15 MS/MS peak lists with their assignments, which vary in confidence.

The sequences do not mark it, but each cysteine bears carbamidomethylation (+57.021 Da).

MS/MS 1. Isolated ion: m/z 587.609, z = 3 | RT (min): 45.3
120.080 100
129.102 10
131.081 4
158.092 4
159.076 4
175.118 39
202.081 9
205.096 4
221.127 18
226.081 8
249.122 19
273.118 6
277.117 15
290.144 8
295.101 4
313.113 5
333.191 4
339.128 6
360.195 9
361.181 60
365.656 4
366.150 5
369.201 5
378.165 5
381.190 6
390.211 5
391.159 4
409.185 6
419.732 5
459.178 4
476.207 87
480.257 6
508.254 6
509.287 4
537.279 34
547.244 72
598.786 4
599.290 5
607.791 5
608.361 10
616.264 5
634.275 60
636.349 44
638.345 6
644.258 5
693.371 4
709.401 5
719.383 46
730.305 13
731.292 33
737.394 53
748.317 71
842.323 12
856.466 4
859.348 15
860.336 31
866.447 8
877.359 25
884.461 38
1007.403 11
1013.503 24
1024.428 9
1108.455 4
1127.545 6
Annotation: y1 +R (175.118); y2 +D (290.144); y3 +A (361.181); y4 +D (476.207); y5 +A (547.244); y6 +S (634.275); y7 +N (748.317); y8 +E (877.359); y9 +F (1024.428); b3 +KGF (333.191); b4 +G (390.211); b5 +F (537.279); b6 +V (636.349); b7 +T (737.394); b7^2 (369.201); b8 +F (884.461); b9 +E (1013.503); b10 +N (1127.545); b11^2 +S (607.791); y1-NH3 (158.092); y2-NH3 (273.118); y4-NH3 (459.178); y6-H2O (616.264); y7-H2O (730.305); y7-NH3 (731.292); y7-H2O^2 (365.656); y7-NH3^2 (366.150); y8-H2O (859.348); y8-NH3 (860.336); y9-NH3 (1007.403); y10-NH3 (1108.455); b7-H2O (719.383); b7-H2O^2 (360.195); b8-H2O (866.447); b11-H2O^2 (598.786); a5 (509.287); a7 (709.401); a8 (856.466); int. SA-CO (131.081); int. SA (159.076); int. NS (202.081); int. GF (205.096); int. TF-CO (221.127); int. TF (249.122); int. FE (277.117); int. TFE (378.165); int. FEN (391.159); int. GFGF (409.185); imm(F) (120.080); b11-H2O^2+i (599.290)
ID: KGFGFVTFENSADADR, 99%

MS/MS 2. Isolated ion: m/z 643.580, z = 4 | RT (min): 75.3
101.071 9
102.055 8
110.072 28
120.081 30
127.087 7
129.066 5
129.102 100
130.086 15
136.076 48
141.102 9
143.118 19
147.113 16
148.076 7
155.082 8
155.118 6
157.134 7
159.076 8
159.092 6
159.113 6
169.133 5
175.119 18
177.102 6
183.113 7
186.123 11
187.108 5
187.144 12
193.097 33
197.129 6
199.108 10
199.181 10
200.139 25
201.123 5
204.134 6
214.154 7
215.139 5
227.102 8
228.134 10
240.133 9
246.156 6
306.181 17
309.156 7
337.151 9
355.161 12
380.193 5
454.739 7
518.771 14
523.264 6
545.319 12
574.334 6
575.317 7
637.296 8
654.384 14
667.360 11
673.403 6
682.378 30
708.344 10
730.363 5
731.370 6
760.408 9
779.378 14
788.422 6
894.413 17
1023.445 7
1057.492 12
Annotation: y1 +R (175.119); y2 +A (246.156); y4 +NY (523.264); y5 +N (637.296); y6 +A (708.344); y7 +A (779.378); y8 +D (894.413); y9 +E (1023.445); b4 (545.319); b5 +H (682.378); b5^3 (228.134); b7^2 +PE (454.739); b8^2 +Q (518.771); b9^2 +L (575.317); a5 (654.384); int. PEQ-H2O (337.151); int. PEQ (355.161); imm(Q) (101.071); imm(E) (102.055); imm(H) (110.072); imm(F) (120.081); imm(Y) (136.076)
ID: RQLFHPEQLITGKEDAANNYAR, 99%

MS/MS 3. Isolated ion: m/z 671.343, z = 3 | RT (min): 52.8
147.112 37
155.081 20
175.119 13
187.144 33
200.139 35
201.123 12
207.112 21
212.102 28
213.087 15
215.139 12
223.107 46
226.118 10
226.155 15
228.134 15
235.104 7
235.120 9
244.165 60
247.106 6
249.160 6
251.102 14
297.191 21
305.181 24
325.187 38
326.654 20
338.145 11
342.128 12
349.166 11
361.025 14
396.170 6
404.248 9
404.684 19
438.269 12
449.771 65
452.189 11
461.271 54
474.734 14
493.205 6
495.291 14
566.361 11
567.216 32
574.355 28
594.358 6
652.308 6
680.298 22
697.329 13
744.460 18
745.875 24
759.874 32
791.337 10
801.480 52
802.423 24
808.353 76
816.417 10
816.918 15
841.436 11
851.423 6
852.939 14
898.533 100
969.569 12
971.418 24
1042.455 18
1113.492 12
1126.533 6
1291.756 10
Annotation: y1 +K (147.112); y3 +GT (305.181); y4 +V (404.248); y5 +G (461.271); y6 +I (574.355); y8 +GL (744.460); y9 +G (801.480); y10 +P (898.533); y10^2 (449.771); y11 +A (969.569); b3 +AEH (338.145); b4 +N (452.189); b5 +D (567.216); b6 +L (680.298); b7 +Q (808.353); b7^2 (404.684); b8 +Y (971.418); b9 +A (1042.455); b10 +A (1113.492); b7-NH3^2 (396.170); int. PG (155.081); int. PGG (212.102); int. APG (226.118); int. GGL (228.134); int. PGGL (325.187); int. PGGLI (438.269); int. PGGLIG (495.291)
ID: AEHNDLQYAAPGGLIGVGTK isolated at M+1, 90%

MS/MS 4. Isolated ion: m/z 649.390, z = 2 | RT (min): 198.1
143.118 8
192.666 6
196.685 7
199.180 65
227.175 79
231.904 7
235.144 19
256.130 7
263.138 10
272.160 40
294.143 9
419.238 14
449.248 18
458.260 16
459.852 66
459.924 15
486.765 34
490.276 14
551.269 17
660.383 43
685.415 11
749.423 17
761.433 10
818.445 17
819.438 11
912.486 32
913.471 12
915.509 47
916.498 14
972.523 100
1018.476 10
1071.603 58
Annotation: y3 +PFR (419.238); y4 +A (490.276); y6 +GI (660.383); y7 +T (761.433); y8 +G (818.445); y9 +P (915.509); y9^2 (458.260); y10 +G (972.523); y10^2 (486.765); y11 +V (1071.603); b2 +IL (227.175); y9-H2O^2 (449.248); a2 (199.180); int. PGT (256.130); int. TGI (272.160)
ID: ILVGPGTGIAPFR, 90%

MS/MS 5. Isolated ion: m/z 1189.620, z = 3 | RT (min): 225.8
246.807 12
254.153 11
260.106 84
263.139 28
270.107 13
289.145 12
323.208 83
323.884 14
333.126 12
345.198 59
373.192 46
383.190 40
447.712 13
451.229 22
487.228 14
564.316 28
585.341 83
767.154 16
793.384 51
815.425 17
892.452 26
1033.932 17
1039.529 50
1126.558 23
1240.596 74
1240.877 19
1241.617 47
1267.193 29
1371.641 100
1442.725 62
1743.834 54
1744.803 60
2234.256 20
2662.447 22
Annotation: y3 +FER (451.229); y4 +I (564.316); y6 +ND (793.384); y7 +V (892.452); y8 +F (1039.529); y9 +S (1126.558); y10 +N (1240.596); y11 +M (1371.641); y15 (1743.834); int. AMG (260.106); int. MNS (333.126); int. AMGI (373.192)
ID: (+42.01)-YKVLKQVHPDTGISSKAMGIMNSFVNDIFER, 90%

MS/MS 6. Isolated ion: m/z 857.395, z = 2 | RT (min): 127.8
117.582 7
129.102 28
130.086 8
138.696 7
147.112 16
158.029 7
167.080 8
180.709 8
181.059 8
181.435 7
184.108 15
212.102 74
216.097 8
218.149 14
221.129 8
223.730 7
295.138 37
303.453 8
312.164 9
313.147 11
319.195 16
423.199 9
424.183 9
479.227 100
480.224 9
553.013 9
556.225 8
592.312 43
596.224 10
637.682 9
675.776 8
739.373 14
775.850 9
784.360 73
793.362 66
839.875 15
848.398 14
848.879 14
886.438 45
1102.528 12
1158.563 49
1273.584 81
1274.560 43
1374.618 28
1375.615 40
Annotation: y1 +K (147.112); y2 +A (218.149); y3 +T (319.195); y4 +C (479.227); y5 +I (592.312); y6 +F (739.373); y7 +F (886.438); y10 +GSQ (1158.563); y11 +N(+0.98) (1273.584); y12 +T (1374.618); y14^2 +PN (793.362); b6 (556.225); y1-H2O (129.102); y1-NH3 (130.086); y14-H2O^2 (784.360); b5-H2O (423.199); b5-NH3 (424.183); b7-NH3 (596.224); prec-H2O^2 (848.398); prec-NH3^2 (848.879); int. PN-CO (184.108); int. PN (212.102); int. NT (216.097); int. PNT-H2O (295.138); int. PNT (313.147); y12+i (1375.615)
ID: AGPNTN(+0.98)GSQFFICTAK, 99%

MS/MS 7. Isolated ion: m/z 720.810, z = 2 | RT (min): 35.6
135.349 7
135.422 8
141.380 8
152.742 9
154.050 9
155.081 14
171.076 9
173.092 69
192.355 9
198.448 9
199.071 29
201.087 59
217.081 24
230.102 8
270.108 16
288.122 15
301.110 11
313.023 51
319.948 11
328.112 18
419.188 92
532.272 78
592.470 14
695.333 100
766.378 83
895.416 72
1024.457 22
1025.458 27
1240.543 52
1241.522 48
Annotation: y3 +RED (419.188); y4 +L (532.272); y5 +Y (695.333); y6 +A (766.378); y7 +E (895.416); y8 +Q(+0.98) (1024.457); b2 +AE (201.087); b3 +S (288.122); b3-H2O (270.108); a2 (173.092); int. ES-H2O (199.071); int. ES (217.081); y8+i (1025.458)
ID: AESEQ(+0.98)EAYLRED, 99%
Protein's organism: Homo sapiens

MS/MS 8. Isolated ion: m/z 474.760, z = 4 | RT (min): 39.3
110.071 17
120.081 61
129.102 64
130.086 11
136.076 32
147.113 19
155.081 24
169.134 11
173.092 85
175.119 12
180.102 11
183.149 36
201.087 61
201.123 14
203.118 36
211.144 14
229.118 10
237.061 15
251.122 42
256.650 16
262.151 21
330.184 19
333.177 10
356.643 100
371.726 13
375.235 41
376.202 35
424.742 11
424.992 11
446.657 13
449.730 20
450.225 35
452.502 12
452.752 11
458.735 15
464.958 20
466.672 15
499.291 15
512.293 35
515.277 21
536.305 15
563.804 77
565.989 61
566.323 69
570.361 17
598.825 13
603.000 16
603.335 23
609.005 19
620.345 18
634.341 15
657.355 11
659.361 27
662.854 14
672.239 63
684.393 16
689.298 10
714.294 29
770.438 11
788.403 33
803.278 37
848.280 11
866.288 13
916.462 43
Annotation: y1 +R (175.119); y2 +S (262.151); y3 +L (375.235); y4 +H (512.293); y4^2 (256.650); y5 +F (659.361); y5^2 (330.184); y6 +E (788.403); y7 +Q (916.462); y7^2 (458.735); y8^2 +I (515.277); y9^2 +P (563.804); y9^3 (376.202); y10^2 +L (620.345); y11^2 +K (684.393); y12^3 +K (499.291); y14^3 +EA (565.989); y14^4 (424.742); b2 +(+42.01)-AS (201.087); b6 (657.355); b7 +L (770.438); y7-H2O^2 (449.730); y7-NH3^2 (450.225); a2 (173.092); int. LP-CO (183.149); int. LS (201.123); int. LP (211.144); imm(H) (110.071); imm(F) (120.081); y14^4+i (424.992); y14^3+i (566.323)
ID: (+42.01)-ASEAKKLPIQEFHLSR, 90%
Protein's organism: Homo sapiens

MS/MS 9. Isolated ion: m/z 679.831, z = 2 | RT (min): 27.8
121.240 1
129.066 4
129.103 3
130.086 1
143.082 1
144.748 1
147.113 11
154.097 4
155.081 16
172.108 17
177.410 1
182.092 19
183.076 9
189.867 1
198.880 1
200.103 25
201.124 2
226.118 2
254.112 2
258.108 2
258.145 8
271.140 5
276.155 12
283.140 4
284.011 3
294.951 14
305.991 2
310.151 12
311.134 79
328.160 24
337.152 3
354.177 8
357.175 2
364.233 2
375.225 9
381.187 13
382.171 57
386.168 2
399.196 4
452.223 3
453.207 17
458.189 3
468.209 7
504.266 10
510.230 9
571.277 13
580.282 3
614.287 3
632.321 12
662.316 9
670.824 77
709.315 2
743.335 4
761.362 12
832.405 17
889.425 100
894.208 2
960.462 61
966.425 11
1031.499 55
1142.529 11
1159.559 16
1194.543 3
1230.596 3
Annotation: y1 +K (147.113); y2 +E (276.155); y3 +V (375.225); y4 +E (504.266); y5 +Q (632.321); y6 +E (761.362); y6^2 (381.187); y7 +A (832.405); y8 +G (889.425); y9 +A (960.462); y10 +A (1031.499); y11 +Q (1159.559); y11^2 (580.282); y12 +A (1230.596); b2 +QA (200.103); b3 +Q (328.160); b4 +A (399.196); y1-H2O (129.103); y1-NH3 (130.086); y2-H2O (258.145); y11-NH3 (1142.529); y11-H2O^2 (571.277); b2-H2O (182.092); b2-NH3 (183.076); b3-H2O (310.151); b3-NH3 (311.134); b4-NH3 (382.171); b5-H2O (452.223); b5-NH3 (453.207); b6-NH3 (510.230); b10-H2O (966.425); b12-H2O (1194.543); a2 (172.108); prec-H2O^2 (670.824); int. AG (129.066); int. AA (143.082); int. EQ (258.108); int. AQA (271.140); int. QEV (357.175); int. GAEQ (386.168); int. AEQE (458.189)
ID: QAQAAGAEQEVEK, 99%
Protein's organism: Homo sapiens

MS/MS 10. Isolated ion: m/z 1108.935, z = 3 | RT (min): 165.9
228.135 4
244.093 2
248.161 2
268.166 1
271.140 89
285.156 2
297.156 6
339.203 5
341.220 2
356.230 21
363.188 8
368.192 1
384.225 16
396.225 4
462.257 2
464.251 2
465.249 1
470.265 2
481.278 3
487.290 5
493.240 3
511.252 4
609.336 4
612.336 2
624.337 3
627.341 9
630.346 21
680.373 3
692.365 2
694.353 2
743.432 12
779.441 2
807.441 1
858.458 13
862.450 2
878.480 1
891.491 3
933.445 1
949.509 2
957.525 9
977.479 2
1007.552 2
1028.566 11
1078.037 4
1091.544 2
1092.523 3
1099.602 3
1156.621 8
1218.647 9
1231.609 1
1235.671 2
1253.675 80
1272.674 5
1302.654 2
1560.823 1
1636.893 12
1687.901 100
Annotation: y3 +SEK (363.188); y4 +V (462.257); y6 +PA (630.346); y7 +L (743.432); y8 +D (858.458); y9 +V (957.525); y10 +A (1028.566); y11 +A (1099.602); y12 +G (1156.621); y13 +P (1253.675); y13^2 (627.341); y17 (1636.893); y6-H2O (612.336); y9-H2O^2 (470.265); y13-H2O (1235.671); b3-H2O (384.225); int. NL (228.135); int. EN (244.093); int. LPG (268.166); int. GVN (271.140); int. PGAA (297.156); int. LPGA (339.203); int. PGAAV (396.225); int. PGAAVD (511.252)
ID: (+42.01)-FLVTEVENGGSLGSKKGVNLPGAAVDLPAVSEK, 85%; or other, 15%
Protein's organism: Homo sapiens

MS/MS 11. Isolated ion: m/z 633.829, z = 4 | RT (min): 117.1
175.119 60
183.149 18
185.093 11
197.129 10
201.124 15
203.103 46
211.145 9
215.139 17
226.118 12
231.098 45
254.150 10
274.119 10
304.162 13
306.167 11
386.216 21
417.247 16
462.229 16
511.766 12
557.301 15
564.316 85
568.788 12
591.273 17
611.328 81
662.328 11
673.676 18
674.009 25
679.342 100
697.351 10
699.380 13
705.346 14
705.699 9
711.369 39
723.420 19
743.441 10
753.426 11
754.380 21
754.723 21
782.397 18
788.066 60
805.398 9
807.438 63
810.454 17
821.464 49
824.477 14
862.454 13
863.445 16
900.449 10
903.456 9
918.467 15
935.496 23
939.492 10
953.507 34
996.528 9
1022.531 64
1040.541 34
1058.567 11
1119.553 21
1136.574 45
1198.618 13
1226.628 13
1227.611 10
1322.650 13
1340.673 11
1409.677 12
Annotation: y1 +R (175.119); y2 +E (304.162); y3 +L (417.247); y4 +F (564.316); y5 +D (679.342); y6 +K (807.438); y7 +Q (935.496); y8 +S (1022.531); y8^2 (511.766); y9 +N (1136.574); y9^2 (568.788); y10 +W (1322.650); y11 +S (1409.677); y11^2 (705.346); y15^2 (903.456); y17^3 +GR (673.676); y18^3 +L (711.369); y19^3 +E (754.380); y20^3 +T (788.066); y7-NH3 (918.467); y9-NH3 (1119.553); b3-H2O (254.150); int. PV (197.129); int. VT (201.124); int. TE-CO (203.103); int. TE (231.098); int. SW (274.119); y17^3+i (674.009)
ID: AVTELGRPVAESWNSQKDFLER, 99%

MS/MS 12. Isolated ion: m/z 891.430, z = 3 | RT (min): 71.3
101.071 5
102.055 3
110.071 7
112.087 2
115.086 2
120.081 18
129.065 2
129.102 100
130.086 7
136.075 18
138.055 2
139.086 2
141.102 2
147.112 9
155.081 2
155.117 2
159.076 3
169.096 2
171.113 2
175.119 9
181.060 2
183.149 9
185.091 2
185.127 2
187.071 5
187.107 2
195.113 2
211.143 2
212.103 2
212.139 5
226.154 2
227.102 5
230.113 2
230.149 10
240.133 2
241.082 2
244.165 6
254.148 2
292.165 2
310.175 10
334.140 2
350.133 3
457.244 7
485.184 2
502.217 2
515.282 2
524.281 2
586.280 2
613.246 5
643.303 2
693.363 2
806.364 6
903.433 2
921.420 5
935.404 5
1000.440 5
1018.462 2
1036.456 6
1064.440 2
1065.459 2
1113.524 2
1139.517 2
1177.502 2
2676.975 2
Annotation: y1 +K (147.112); y2 +Y (310.175); y3 +F (457.244); y4 +E (586.280); y5 +G (643.303); y6 +Y (806.364); y7 +E (935.404); y8 +E (1064.440); y1-H2O (129.102); y1-NH3 (130.086); y2-H2O (292.165); int. EYG (350.133); imm(Q) (101.071); imm(E) (102.055); imm(R-NH3) (112.087); imm(F) (120.081); imm(Y) (136.075)
ID: (+43.01)-KPIWTRNPDDITQEEYGEFYK, 90%
Protein's organism: Homo sapiens

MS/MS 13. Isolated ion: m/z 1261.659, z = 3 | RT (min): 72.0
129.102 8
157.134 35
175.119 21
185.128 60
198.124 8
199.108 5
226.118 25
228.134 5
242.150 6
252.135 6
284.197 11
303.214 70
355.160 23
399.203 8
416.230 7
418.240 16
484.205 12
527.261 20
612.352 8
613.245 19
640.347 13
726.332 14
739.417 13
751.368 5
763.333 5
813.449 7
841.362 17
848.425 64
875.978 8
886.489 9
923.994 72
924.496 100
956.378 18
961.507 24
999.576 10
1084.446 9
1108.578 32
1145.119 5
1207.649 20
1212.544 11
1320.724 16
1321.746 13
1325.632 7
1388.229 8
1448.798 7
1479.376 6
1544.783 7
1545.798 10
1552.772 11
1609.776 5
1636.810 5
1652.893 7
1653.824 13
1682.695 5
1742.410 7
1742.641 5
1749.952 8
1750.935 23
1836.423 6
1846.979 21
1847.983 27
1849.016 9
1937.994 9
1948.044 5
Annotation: y1 +R (175.119); y2 +K (303.214); y3 +D (418.240); y6 +FAD (751.368); y7 +P (848.425); y8 +L (961.507); y9 +F (1108.578); y10 +V (1207.649); y11 +L (1320.724); y12 +Q (1448.798); y14 +GF (1652.893); y15 +P (1749.952); y16 +P (1846.979); y16^2 (923.994); y17 +T (1948.044); b2 +AL (185.128); b3 +V (284.197); a2 (157.134); int. PQ-CO (198.124); int. TP (199.108); int. PQ (226.118); int. QV (228.134); int. IQ (242.150); int. PPG (252.135); int. PQE (355.160); int. PPGF (399.203); int. PQEE (484.205); int. PPGFQ (527.261); int. PQEEE (613.245); int. PPGFQL (640.347); int. PQEEEL (726.332); y16^2+i (924.496); y16+i (1847.983)
ID: ALVPQEEELDDQKIQVTPPGFQLVFLPFADDKR, 99%
Protein's organism: Homo sapiens

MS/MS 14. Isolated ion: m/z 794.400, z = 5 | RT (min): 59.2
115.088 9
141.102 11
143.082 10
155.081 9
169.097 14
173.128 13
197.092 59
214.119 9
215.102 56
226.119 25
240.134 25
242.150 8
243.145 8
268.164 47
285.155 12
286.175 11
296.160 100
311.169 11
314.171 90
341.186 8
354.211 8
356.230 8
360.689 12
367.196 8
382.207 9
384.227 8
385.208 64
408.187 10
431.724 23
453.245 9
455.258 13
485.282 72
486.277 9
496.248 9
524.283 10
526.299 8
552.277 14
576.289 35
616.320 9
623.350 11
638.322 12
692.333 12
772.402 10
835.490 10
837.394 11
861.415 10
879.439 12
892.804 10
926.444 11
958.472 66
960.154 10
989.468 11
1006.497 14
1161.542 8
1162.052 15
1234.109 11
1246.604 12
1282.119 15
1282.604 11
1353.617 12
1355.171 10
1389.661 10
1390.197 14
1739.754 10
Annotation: y4 (576.289); y7 +GLD (861.415); y8 +P (958.472); y19^2 (1161.542); y21^2 +AV (1246.604); y22^2 +A (1282.119); y28^3 (1006.497); b2 +(+42.01)-AT (215.102); b3 +V (314.171); b4 +A (385.208); y14-H2O^2 (837.394); b2-H2O (197.092); b3-H2O (296.160); b4-H2O (367.196); b6-H2O (552.277); a3 (286.175); int. AA-CO (115.088); int. PA-CO (141.102); int. AA (143.082); int. PG (155.081); int. PA (169.097); int. AAA (214.119); int. PQ (226.119); int. PAA (240.134); int. VAA (242.150); int. LPG (268.164); int. AAAA (285.155); int. PAAA (311.169); int. PAAAA (382.207); int. PAAAAA (453.245); y19^2+i (1162.052)
ID: (+42.01)-ATVAANPAAAAAAVAAAAAVTEDREPQHEELPGLDSQWR, 90%
Protein's organism: Homo sapiens

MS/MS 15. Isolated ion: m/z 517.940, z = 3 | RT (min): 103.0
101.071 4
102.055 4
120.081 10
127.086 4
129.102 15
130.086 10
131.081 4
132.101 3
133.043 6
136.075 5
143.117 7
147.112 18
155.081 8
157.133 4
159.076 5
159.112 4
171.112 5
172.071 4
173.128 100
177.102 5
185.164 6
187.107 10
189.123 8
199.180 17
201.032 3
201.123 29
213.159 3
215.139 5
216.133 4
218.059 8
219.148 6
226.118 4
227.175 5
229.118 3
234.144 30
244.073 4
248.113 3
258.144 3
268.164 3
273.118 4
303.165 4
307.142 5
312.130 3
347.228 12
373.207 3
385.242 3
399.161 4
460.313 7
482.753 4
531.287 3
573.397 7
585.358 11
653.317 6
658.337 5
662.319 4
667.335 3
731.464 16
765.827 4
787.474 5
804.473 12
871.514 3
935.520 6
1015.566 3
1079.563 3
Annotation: y1 +K (147.112); y2 +S (234.144); y3 +I (347.228); y4 +L (460.313); y5 +L (573.397); y7 +GT (731.464); y9 +GM(+15.99) (935.520); b2 +SL (201.123); b3 +G (258.144); y1-H2O (129.102); y1-NH3 (130.086); y2-H2O (216.133); y11-H2O^2 (531.287); y15-H2O^2 (667.335); a2 (173.128); int. GT-CO (131.081); int. LG-CO (143.117); int. GT (159.076); int. LG (171.112); int. GGG (172.071); int. LL-CO (199.180); int. TL (215.139); int. LL (227.175); int. GGGT (273.118); int. GTLL (385.242)
ID: SLGGGTGSGM(+15.99)GTLLISK, 50%; or SLGGGTGSGM(+15.99)GTLLLSK, 50%

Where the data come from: In terms of species, the sample is from Homo sapiens. Method used for fragmentation: HCD.